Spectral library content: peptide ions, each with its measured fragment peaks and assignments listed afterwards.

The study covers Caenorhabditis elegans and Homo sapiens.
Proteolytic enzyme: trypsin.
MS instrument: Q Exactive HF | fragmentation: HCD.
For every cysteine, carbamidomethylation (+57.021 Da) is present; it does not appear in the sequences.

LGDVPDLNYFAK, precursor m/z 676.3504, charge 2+
98.061, Intensität 36
110.072, Intensität 63
120.081, Intensität 76 = Imm-F
129.102, Intensität 46 = y1-H2O
136.076, Intensität 31 = Imm-Y
143.118, Intensität 29 = a2
147.113, Intensität 70 = y1
171.113, Intensität 138 = b2
173.129, Intensität 59
175.119, Intensität 41
185.092, Intensität 32 = internal PD-CO
187.108, Intensität 215
190.053, Intensität 104
201.123, Intensität 32 = y2-NH3
213.087, Intensität 71 = internal PD
214.155, Intensität 61
218.151, Intensität 46 = y2
244.129, Intensität 52
272.126, Intensität 37 = internal GDV
278.115, Intensität 29 = internal NY
286.140, Intensität 999 = b3
319.097, Intensität 55
326.170, Intensität 62 = internal PDL
357.214, Intensität 227
365.218, Intensität 72 = y3
425.182, Intensität 32 = internal NYF
440.214, Intensität 102 = internal PDLN
484.249, Intensität 99 = y8++
528.286, Intensität 66 = y4
575.279, Intensität 62
586.249, Intensität 43
603.280, Intensität 83 = internal PDLNY
642.323, Intensität 41 = y5
705.321, Intensität 36
722.352, Intensität 35
750.344, Intensität 34 = internal PDLNYF
755.411, Intensität 81 = y6
870.436, Intensität 50 = y7
967.490, Intensität 376 = y8
1051.478, Intensität 50
P(correct): 99%

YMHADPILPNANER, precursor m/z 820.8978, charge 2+
120.081, Intensität 45
129.102, Intensität 54
130.087, Intensität 31
136.062, Intensität 72
136.076, Intensität 83 = Imm-Y
138.066, Intensität 29
147.113, Intensität 51
152.057, Intensität 98
175.119, Intensität 96 = y1
181.109, Intensität 67 = internal HA-CO
185.165, Intensität 37
209.104, Intensität 197 = internal HA
218.151, Intensität 32
219.113, Intensität 50
263.103, Intensität 35
267.117, Intensität 53 = a2
269.106, Intensität 56 = internal MH
306.119, Intensität 125
312.050, Intensität 35
324.130, Intensität 290 = internal HAD
340.145, Intensität 36 = internal MHA
368.139, Intensität 61
388.182, Intensität 34
414.159, Intensität 83 = b3-H2O
432.170, Intensität 392 = b3
455.170, Intensität 46 = internal MHAD
475.215, Intensität 34 = a4
503.208, Intensität 66 = b4
618.234, Intensität 201 = b5
647.348, Intensität 34
673.845, Intensität 122 = y12++
683.313, Intensität 41 = y6-NH3
700.338, Intensität 279 = y6
813.422, Intensität 107 = y7
926.498, Intensität 34 = y8
941.452, Intensität 35 = b8
1006.521, Intensität 30
1023.559, Intensität 999 = y9
1138.587, Intensität 210 = y10
1209.619, Intensität 167 = y11
P(correct): 99%

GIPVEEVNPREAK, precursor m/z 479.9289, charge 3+
101.071, Intensität 139
102.056, Intensität 235 = Imm-E
110.072, Intensität 920
120.081, Intensität 416
129.103, Intensität 642 = y1-H2O
130.087, Intensität 409 = y1-NH3
136.076, Intensität 222
143.118, Intensität 805 = a2
147.113, Intensität 521 = y1
155.081, Intensität 170
169.134, Intensität 999
171.113, Intensität 214 = b2
175.119, Intensität 288
187.108, Intensität 141
187.145, Intensität 400
197.129, Intensität 347
201.124, Intensität 270 = y2-NH3
217.082, Intensität 195
218.150, Intensität 205 = y2
221.128, Intensität 136
229.119, Intensität 171
246.127, Intensität 215
257.138, Intensität 130
262.150, Intensität 148
285.134, Intensität 146
326.172, Intensität 116 = internal PVE
366.178, Intensität 188
399.213, Intensität 180
423.225, Intensität 344 = y11+++
455.216, Intensität 140 = internal PVEE
512.295, Intensität 131
527.269, Intensität 190 = y9-H2O++
536.276, Intensität 293 = y9++
582.314, Intensität 214
585.811, Intensität 240 = y10++
600.348, Intensität 255 = y5
714.391, Intensität 204 = y6
813.459, Intensität 142 = y7
942.500, Intensität 160 = y8
1071.542, Intensität 229 = y9
P(correct): 99%

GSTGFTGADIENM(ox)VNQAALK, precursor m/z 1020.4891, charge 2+
141.102, Intensität 264
147.113, Intensität 616 = y1
159.076, Intensität 286
169.097, Intensität 566
175.119, Intensität 272
200.140, Intensität 338
228.098, Intensität 284 = b3-H2O
228.134, Intensität 344
240.134, Intensität 610
260.197, Intensität 356 = y2
285.118, Intensität 460 = b4-H2O
306.146, Intensität 250 = internal TGF
311.170, Intensität 305
331.235, Intensität 560 = y3
341.218, Intensität 355
386.179, Intensität 262
402.272, Intensität 397 = y4
404.191, Intensität 253
422.203, Intensität 294
432.186, Intensität 290 = b5-H2O
496.251, Intensität 265
515.226, Intensität 247
616.331, Intensität 999
644.378, Intensität 702 = y6
872.436, Intensität 296
940.512, Intensität 316
1004.520, Intensität 348 = y9
1069.567, Intensität 455 = y10-CH4SO
1111.573, Intensität 730
1133.573, Intensität 587 = y10
1182.633, Intensität 464
1246.641, Intensität 367 = y11
1297.666, Intensität 381
1361.675, Intensität 422 = y12
1425.735, Intensität 483 = y14-CH4SO
1489.733, Intensität 488 = y14
1526.758, Intensität 431
1529.668, Intensität 385
1530.694, Intensität 477
1590.766, Intensität 353 = y15
P(correct): 99%